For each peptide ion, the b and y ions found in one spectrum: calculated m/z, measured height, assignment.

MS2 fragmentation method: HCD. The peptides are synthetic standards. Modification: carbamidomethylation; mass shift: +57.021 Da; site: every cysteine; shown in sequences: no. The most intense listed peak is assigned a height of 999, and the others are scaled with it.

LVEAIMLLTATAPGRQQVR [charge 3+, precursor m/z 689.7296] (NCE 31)
175.119 → 100 y1 / 213.160 → 300 b2 / 342.202 → 90 b3 / 413.239 → 150 b4 / 420.744 → 20 y7++ /
456.262 → 20 y8++ / 506.786 → 30 y9++ / 526.324 → 30 b5 / 530.305 → 20 y4 / 542.305 → 70 y10++ /
592.828 → 230 y11++ / 649.370 → 320 y12++ / 657.364 → 40 b6 / 705.912 → 300 y13++ / 771.433 → 789 y14++ /
827.975 → 370 y15++ / 863.493 → 340 y16++ / 928.015 → 999 y17++ / 977.549 → 90 y18++ / 1184.649 → 20 y11

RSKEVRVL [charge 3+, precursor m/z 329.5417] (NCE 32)
132.102 → 140 y1 / 231.170 → 80 y2 / 244.140 → 619 b2 / 251.143 → 200 b4++ / 372.235 → 470 b3 /
378.727 → 240 b6++ / 387.271 → 420 y3 / 486.340 → 999 y4 / 501.278 → 90 b4 / 600.346 → 60 b5 /
615.382 → 460 y5

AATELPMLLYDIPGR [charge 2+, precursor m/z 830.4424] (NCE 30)
143.081 → 40 b2 / 244.129 → 80 b3 / 329.193 → 250 y3 / 373.172 → 210 b4 / 442.277 → 230 y4 /
486.256 → 80 b5 / 557.304 → 70 y5 / 587.818 → 80 y10++ / 644.360 → 30 y11++ / 714.349 → 20 b7 /
720.367 → 130 y6 / 827.433 → 20 b8 / 833.452 → 100 y7 / 946.536 → 80 y8 / 1077.576 → 50 y9 /
1174.629 → 999 y10 / 1287.713 → 60 y11 / 1416.755 → 20 y12

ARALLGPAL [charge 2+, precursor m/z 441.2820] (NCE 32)
132.102 → 170 y1 / 203.139 → 20 y2 / 228.146 → 10 b2 / 291.690 → 20 b6++ / 299.183 → 20 b3 /
300.192 → 70 y3 / 340.216 → 20 b7++ / 357.213 → 30 y4 / 412.267 → 50 b4 / 525.351 → 110 b5 /
582.372 → 999 b6 / 583.381 → 260 y6 / 679.425 → 10 b7 / 750.462 → 250 b8

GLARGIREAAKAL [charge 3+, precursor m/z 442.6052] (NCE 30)
132.102 → 280 y1 / 171.113 → 30 b2 / 203.139 → 170 y2 / 362.732 → 30 b7++ / 398.251 → 10 b4 /
462.772 → 50 b9++ / 498.291 → 220 b10++ / 562.338 → 999 b11++ / 597.857 → 330 b12++

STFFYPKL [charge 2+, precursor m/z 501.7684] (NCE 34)
132.102 → 20 y1 / 189.087 → 220 b2 / 260.197 → 200 y2 / 336.155 → 40 b3 / 357.250 → 999 y3 /
407.729 → 20 y6++ / 520.313 → 390 y4 / 667.381 → 240 y5 / 814.450 → 230 y6 / 915.497 → 10 y7

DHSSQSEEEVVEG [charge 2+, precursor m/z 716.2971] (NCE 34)
205.082 → 150 y2 / 253.093 → 120 b2 / 304.150 → 110 y3 / 340.125 → 80 b3 / 450.670 → 110 b8++ /
515.191 → 70 b9++ / 555.216 → 170 b5 / 642.248 → 160 b6 / 771.290 → 200 b7 / 900.333 → 350 b8 /
1029.376 → 999 b9 / 1128.444 → 529 b10 / 1227.512 → 100 b11

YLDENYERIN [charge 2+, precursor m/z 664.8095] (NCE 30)
133.061 → 290 y1 / 246.145 → 50 y2 / 277.155 → 370 b2 / 392.182 → 170 b3 / 402.246 → 130 y3 /
521.224 → 40 b4 / 531.289 → 220 y4 / 542.241 → 90 b8++ / 694.352 → 230 y5 / 808.395 → 280 y6 /
937.437 → 250 y7 / 1052.464 → 999 y8 / 1083.474 → 40 b8 / 1165.548 → 110 y9

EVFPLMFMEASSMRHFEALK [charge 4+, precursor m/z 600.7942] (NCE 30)
147.113 → 150 y1 / 229.118 → 240 b2 / 260.197 → 70 y2 / 331.234 → 140 y3 / 376.187 → 60 b3 /
426.220 → 20 y11+++ / 460.277 → 60 y4 / 473.239 → 60 b4 / 512.915 → 60 y13+++ / 559.792 → 120 y9++ /
561.938 → 60 y14+++ / 586.324 → 90 b5 / 603.308 → 370 y10++ / 605.618 → 20 y15+++ / 638.827 → 659 y11++ /
675.663 → 599 y17+++ / 703.348 → 879 y12++ / 717.364 → 120 b6 / 724.686 → 150 y18+++ / 768.869 → 759 y13++ /
842.403 → 849 y14++ / 864.432 → 70 b7 / 907.923 → 999 y15++ / 964.465 → 380 y16++ / 1012.991 → 50 y17++

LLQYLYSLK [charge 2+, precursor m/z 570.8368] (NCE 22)
147.113 → 30 y1 / 227.175 → 430 b2 / 260.197 → 20 y2 / 347.229 → 110 y3 / 355.234 → 180 b3 /
457.753 → 340 y7++ / 510.292 → 140 y4 / 514.295 → 120 y8++ / 518.297 → 40 b4 / 623.376 → 120 y5 /
631.381 → 40 b5 / 786.440 → 500 y6 / 794.445 → 20 b6 / 914.498 → 999 y7 / 1027.582 → 110 y8

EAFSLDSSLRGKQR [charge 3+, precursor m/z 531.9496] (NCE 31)
175.119 → 60 y1 / 201.087 → 90 b2 / 348.155 → 10 b3 / 379.243 → 10 y6++ / 422.759 → 30 y7++ /
466.275 → 320 y8++ / 488.294 → 20 y4 / 523.789 → 689 y9++ / 580.331 → 519 y10++ / 623.847 → 999 y11++ /
697.381 → 430 y12++ / 732.900 → 60 y13++

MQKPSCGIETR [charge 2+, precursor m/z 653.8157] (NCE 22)
260.106 → 555 b2 / 388.201 → 222 b3 / 524.266 → 444 y9++ / 919.430 → 999 y8 / 1047.525 → 111 y9

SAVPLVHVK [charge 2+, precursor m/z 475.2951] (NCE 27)
147.113 → 10 y1 / 159.076 → 270 b2 / 246.181 → 10 y2 / 258.145 → 160 b3 / 346.726 → 619 y6++ /
383.240 → 50 y3 / 396.261 → 130 y7++ / 482.309 → 50 y4 / 595.393 → 50 y5 / 692.445 → 999 y6 /
791.514 → 50 y7